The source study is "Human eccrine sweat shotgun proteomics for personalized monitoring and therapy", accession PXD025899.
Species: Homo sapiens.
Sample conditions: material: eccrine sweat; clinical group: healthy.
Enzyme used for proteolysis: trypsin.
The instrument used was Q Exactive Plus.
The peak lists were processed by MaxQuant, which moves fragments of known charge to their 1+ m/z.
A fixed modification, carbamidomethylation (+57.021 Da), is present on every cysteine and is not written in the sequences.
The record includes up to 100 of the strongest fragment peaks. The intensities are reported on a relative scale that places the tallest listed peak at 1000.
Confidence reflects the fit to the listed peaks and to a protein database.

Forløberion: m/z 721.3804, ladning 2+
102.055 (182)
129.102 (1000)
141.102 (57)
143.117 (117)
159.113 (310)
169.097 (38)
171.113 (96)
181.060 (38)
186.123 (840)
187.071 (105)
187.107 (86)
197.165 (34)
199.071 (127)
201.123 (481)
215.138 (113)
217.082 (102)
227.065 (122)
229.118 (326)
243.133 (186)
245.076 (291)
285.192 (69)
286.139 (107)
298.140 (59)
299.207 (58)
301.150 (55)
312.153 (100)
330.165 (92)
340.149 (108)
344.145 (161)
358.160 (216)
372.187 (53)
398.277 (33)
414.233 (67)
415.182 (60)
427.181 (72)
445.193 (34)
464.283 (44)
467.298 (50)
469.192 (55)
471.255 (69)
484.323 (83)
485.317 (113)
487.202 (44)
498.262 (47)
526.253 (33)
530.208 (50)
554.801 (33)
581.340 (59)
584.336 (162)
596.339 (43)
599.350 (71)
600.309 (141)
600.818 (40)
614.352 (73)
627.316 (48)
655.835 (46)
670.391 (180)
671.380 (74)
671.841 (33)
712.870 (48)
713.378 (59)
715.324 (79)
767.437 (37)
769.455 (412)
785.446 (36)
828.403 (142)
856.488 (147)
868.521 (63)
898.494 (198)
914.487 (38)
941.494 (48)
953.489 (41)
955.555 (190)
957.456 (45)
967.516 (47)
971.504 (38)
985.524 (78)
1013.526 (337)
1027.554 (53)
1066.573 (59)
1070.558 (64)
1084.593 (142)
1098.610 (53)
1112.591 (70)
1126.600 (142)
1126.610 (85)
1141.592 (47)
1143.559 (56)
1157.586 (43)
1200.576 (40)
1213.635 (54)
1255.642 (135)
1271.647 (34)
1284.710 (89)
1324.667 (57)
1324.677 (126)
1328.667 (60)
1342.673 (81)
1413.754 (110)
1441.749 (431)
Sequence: unknown